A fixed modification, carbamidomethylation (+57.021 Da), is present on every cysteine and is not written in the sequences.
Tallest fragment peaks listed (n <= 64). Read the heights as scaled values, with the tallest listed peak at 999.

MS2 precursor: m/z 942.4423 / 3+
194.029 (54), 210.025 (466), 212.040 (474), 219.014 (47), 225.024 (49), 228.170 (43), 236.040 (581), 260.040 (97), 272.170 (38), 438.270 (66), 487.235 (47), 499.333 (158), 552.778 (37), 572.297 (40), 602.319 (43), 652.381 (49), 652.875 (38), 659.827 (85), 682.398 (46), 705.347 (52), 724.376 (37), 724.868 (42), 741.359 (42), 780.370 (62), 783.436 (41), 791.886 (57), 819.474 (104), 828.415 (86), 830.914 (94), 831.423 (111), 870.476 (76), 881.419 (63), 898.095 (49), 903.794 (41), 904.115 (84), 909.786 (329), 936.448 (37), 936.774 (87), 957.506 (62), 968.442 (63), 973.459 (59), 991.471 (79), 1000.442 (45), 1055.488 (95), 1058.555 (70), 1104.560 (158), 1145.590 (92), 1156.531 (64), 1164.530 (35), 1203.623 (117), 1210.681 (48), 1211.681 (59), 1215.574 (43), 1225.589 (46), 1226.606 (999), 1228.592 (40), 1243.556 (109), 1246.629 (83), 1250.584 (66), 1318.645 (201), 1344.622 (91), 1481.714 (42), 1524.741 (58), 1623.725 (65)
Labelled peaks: 225.02 GS[Phospho] internal | 228.17 b(2) | 487.24 b(11)-H2O++ | 499.33 y(4) | 552.78 b(12)++ | 572.30 b(6) | 602.32 b(13)++ | 659.83 b(14)++ | 682.40 y(7)-H3PO4 | 705.35 y(6)-H2O | 741.36 b(15)++ | 780.37 y(7) | 783.44 y(8)-H3PO4 | 791.89 b(16)++ | 870.48 y(9)-H3PO4 | 881.42 y(8) | 909.79 p-H3PO4+++ | 936.45 p-H2O+++ | 936.77 p-NH3+++ | 957.51 y(10)-H3PO4 | 968.44 y(9) | 973.46 b(11)-H2O | 991.47 b(11) | 1055.49 y(10) | 1058.56 y(11)-H3PO4 | 1104.56 b(12) | 1145.59 y(12)-H3PO4 | 1156.53 y(11) | 1203.62 b(13) | 1243.56 y(12) | 1246.63 y(13)-H3PO4 | 1250.58 y(26)-H3PO4++ | 1318.65 b(14) | 1344.62 y(13) | 1481.71 b(15) | 1524.74 y(15)-H3PO4
Ranked matches: {"KVAGSEGSSSTLVDYTSTSSTGGS[Phospho]PVRK": "high, 99%"}
Chemical formula: C113H190N33O49P | Calculated mass: 2824.3128 Da | Explained intensity: 42% | Source protein: E3 ubiquitin-protein ligase RBBP6 (Rbbp6, P97868) | Residues: 1255-1282 | Protein's organism: Mus musculus

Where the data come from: Taxon: Mus musculus. Sample details: strain: E14TG2a embryonic stem cells; material: nuclear extract; genotype: control (no tagged E2F6); treatment: anti-HA immunoprecipitation. Measured on Q Exactive Plus.